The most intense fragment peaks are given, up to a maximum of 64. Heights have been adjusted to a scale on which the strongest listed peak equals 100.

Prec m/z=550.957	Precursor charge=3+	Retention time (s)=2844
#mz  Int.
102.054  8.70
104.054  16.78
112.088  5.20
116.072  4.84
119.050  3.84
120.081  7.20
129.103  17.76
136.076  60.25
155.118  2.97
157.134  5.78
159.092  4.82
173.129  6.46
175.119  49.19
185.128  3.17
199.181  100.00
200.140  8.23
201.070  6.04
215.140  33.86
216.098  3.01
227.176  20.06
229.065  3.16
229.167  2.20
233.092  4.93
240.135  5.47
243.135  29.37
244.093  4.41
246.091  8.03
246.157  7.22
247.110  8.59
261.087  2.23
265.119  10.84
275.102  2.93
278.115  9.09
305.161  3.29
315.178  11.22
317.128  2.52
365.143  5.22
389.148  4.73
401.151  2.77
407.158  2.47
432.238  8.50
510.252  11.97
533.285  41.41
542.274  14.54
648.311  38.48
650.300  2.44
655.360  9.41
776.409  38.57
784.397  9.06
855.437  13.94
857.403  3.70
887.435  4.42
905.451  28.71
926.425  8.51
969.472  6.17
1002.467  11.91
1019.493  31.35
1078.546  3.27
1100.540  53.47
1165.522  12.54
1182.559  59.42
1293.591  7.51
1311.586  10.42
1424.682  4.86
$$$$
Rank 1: LILEYNEKDTWAR (high, 99%)
PTMs: none; Elemental formula: C75H115N19O23; Intensity explained: 69%; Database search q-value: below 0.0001; Measured neutral mass: 1649.849 Da; Stretches of unproven order: L3-E4
Ions assigned:
ion	m/z
a2	199.18
Imm-Y	136.08
y9	1182.56
y1	175.12
y4	533.29
y6	776.41
y5	648.31
internal LE-28	215.14
y8	1019.49
internal LE	243.14
y7	905.45
b2	227.18
y9-17	1165.52
y8^2	510.25
y8-17	1002.47
internal YN	278.12
Imm-E	102.05
y3	432.24
y10-18	1293.59
y2	246.16
Imm-R-17	112.09
y11	1424.68
Imm-W	159.09
internal EYN-18	389.15
y7-18	887.44
internal NE	244.09
internal NE-28	216.10
internal EYN	407.16
Likely also present: MNAELGYFR [z=2] - b2 246.09, b3 317.13, y4 542.27, y5 655.36, y6 784.40, y7 855.44

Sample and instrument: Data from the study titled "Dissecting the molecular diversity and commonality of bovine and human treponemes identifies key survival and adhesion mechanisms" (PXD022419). Sample details: material: cell pellet. For digestion, trypsin was used. Measurements were performed with Q Exactive as the instrument.